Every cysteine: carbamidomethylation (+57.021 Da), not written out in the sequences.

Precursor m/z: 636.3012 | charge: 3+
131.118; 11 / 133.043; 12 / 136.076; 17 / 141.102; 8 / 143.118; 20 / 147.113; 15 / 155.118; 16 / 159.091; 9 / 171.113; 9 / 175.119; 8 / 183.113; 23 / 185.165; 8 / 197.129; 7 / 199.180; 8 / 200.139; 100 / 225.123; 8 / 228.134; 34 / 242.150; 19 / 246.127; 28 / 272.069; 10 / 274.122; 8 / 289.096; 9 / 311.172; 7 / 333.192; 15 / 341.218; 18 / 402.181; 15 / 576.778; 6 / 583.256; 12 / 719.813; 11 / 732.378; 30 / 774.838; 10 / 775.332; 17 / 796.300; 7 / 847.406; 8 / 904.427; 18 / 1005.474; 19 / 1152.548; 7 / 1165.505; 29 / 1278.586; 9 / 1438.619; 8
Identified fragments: {"y1 +K": 147.113, "y2 +W": 333.192, "y6": 732.378, "y7 +N(deam)": 847.406, "y8 +G": 904.427, "y9 +T": 1005.474, "y10 +C": 1165.505, "y10++": 583.256, "y11 +I": 1278.586, "y12 +C": 1438.619, "y12++": 719.813, "b2 +NL": 228.134, "b3 +L": 341.218, "y13-H2O++": 774.838, "y13-NH3++": 775.332, "a2": 200.139, "int LQ": 242.150, "int CI-CO": 246.127, "int CI": 274.122, "int QC": 289.096, "int LQC": 402.181, "Imm-C(cam)": 133.043, "Imm-W": 159.091}
Interpretation: NLLQCICTGN(deam)GRGEWK
Match confidence: near certain
Chemical formula: C79H127N25O26S2
Calculated monoisotopic mass: 1905.8826 Da
Error: -0.4 ppm
Explained intensity: 72%
Bond coverage: 11 of 15
Protein match: Fibronectin (FN1, P02751)
Precursor neutral mass: 1905.882 Da

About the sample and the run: Source organism: Homo sapiens. Sample details: strain: primary adipose-derived stem cells; medium: StemPro E8 serum- and albumin-free medium; time: 24 h preconditioning; method: nanoUPLC C18 reversed phase, Q Exactive Plus, positive mode, label-free. Fragment ions were generated by HCD.